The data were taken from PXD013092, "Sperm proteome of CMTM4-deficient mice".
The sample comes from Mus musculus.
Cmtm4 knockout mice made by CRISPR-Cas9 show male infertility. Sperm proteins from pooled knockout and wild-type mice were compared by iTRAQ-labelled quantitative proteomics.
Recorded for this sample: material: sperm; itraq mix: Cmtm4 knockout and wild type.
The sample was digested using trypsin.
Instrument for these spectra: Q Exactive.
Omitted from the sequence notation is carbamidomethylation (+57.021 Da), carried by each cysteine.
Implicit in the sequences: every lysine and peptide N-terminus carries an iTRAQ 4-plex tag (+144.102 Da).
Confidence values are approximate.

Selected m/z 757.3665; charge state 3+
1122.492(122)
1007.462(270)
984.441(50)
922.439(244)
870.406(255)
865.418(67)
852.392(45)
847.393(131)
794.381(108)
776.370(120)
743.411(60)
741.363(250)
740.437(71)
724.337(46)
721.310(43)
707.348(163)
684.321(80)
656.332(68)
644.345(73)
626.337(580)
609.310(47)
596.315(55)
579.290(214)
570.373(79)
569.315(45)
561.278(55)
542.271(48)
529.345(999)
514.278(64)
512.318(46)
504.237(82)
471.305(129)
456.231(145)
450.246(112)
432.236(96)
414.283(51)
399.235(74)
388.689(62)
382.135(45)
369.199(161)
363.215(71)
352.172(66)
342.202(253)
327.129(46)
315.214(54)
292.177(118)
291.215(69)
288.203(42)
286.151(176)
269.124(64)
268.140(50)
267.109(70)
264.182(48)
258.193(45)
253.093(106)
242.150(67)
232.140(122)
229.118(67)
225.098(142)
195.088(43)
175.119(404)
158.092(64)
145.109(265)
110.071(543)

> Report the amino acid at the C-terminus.
Arginine, symbol R.

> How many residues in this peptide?
20 residues long.

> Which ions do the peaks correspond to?
- y1, 175.119
- y2, 232.140
- y3, 369.199
- y4, 456.231
- y5, 569.315
- y6, 626.337
- y7, 741.363
- y8, 870.406
- y9, 1007.462
- y9^2, 504.237
- y10, 1122.492
- b1, 292.177
- b2, 363.215
- b3, 450.246
- b4, 579.290
- b5, 707.348
- b6, 794.381
- b7, 865.418
- b8, 922.439
- y1-NH3, 158.092
- y3-NH3, 352.172
- y6-NH3, 609.310
- y7-NH3, 724.337
- y8-H2O, 852.392
- b3-H2O, 432.236
- b4-H2O, 561.278
- b6-H2O, 776.370
- a1, 264.182
- internal HG, 195.088
- internal SH, 225.098
- internal LD, 229.118
- internal AGL, 242.150
- internal DH, 253.093
- internal HE, 267.109
- internal LLD, 342.202
- internal DHE, 382.135
- Imm-H, 110.071
- intact tag, 145.109

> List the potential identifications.
FASEQSAGLLDHEDGISHGR (prob. 99%)

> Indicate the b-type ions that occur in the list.
b1, b2, b3, b4, b5, b6, b7 and b8.

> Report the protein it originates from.
Testis specific basic protein (Tsbp1, Q3V0M8), residues 43 to 62.